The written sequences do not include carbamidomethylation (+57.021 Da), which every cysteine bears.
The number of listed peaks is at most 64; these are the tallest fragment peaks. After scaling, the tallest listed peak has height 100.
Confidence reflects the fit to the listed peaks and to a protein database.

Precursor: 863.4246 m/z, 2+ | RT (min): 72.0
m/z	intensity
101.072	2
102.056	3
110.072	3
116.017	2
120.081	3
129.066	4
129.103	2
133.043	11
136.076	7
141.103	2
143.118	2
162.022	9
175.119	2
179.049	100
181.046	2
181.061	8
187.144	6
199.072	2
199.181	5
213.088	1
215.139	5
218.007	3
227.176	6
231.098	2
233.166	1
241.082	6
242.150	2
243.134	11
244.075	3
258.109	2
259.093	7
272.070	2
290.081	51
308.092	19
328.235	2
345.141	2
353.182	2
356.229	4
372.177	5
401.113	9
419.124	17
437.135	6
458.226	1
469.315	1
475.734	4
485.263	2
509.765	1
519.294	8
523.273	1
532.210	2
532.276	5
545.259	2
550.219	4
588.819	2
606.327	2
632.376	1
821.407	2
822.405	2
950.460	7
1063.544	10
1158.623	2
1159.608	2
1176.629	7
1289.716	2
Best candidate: K[+114.0429]LYSSEQLLIEEC, probability 99%
PTMs: a diglycine remnant of ubiquitin on K1
Theoretical neutral mass: 1724.8291 Da
Precursor error: +3.2 ppm
Bonds covered: 10 of 12
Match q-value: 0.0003
Source protein: DNA damage-inducible transcript 4 protein (DDIT4, Q9NX09)
Taxon: Homo sapiens
Neutral mass: 1724.835 Da
Peak assignments: 101.07 is imm Q, 102.06 is imm E, 133.04 is imm C(cam), 136.08 is imm Y, 179.05 is y1, 199.18 is int. LL-CO, 215.14 is int. IE-CO, 227.18 is int. LL, 231.10 is int. EE-CO, 241.08 is int. EE-H2O, 242.15 is int. QL, 243.13 is int. IE, 258.11 is int. EQ, 259.09 is int. EE, 290.08 is y2-H2O, 308.09 is y2, 328.24 is a2, 345.14 is int. SEQ, 356.23 is b2, 372.18 is int. IEE, 419.12 is y3-H2O, 437.14 is y3, 458.23 is int. SEQL, 475.73 is b7²⁺, 485.26 is int. LIEE, 519.29 is b3, 523.27 is b8-H2O²⁺, 532.21 is y4-H2O, 532.28 is b8²⁺, 550.22 is y4, 588.82 is b9²⁺, 606.33 is b4, 822.41 is b6, 950.46 is b7, 1063.54 is b8, 1158.62 is b9-H2O, 1159.61 is b9-NH3, 1176.63 is b9, 1289.72 is b10

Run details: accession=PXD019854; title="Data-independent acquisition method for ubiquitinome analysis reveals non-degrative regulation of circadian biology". The origin of the sample is Homo sapiens. Recorded for this sample: strain: U2OS; material: cells; treatment: MG132 (proteasome inhibitor); dose: 10 µM; time: 4 h; medium: DMEM with 10% fetal bovine serum; extract: diGly (K-ε-GG) antibody enrichment; fraction: pool P2. enzyme=trypsin. Mass spectrometer: Q Exactive. Fragmentation method: HCD.